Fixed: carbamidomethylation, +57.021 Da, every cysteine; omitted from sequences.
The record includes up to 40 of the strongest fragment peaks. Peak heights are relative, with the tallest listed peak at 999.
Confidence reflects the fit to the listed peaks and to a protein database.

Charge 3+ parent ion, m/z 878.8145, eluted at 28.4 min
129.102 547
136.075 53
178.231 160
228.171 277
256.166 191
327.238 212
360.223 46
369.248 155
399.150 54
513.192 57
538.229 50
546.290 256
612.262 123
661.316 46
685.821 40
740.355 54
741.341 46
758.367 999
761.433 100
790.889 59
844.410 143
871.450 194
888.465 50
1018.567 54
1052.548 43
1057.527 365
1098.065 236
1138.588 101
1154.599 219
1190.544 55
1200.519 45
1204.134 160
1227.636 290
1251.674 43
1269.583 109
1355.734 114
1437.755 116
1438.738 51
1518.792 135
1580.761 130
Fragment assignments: y1-H2O at 129.102, immonium Y at 136.075, b2 at 228.171, b3 at 327.238, y3 at 360.223, int. PDGE at 399.150, int. PDGEN at 513.192, y5 at 546.290, int. PDGENV at 612.262, y6 at 661.316, y7-H2O at 740.355, y7-NH3 at 741.341, y7 at 758.367, y8 at 871.450, y16^2 at 888.465, y9 at 1057.527, y21^2 at 1098.065, y22^2 at 1154.599, y23^2 at 1204.134, y11 at 1227.636, y12 at 1355.734, y13 at 1518.792
Proposed peptides:
1. VKVLGSGAFGTVYKGIWIPDGENVK: 99%
Cleavages seen: 13 of 24 | Measured neutral mass: 2633.422 Da | Residues the ladder does not order: V1-K2, G5-F9, G10-V12, G15-I16, G21-E22, N23-K25

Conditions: In terms of species, the sample is from Homo sapiens. Sample details: material: ErbB2 immunoprecipitate, gel band. Digestion protease: trypsin. Fragmentation was carried out by HCD, with Orbitrap Fusion as the instrument.